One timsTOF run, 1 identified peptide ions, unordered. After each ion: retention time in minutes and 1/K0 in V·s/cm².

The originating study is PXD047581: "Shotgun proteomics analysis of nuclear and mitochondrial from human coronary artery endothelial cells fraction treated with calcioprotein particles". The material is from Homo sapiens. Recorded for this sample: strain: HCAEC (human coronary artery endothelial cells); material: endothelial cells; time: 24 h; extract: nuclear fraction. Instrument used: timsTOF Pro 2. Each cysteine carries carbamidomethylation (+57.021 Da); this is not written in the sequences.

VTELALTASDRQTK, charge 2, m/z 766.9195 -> 1/K0 1.068, RT 14.4 min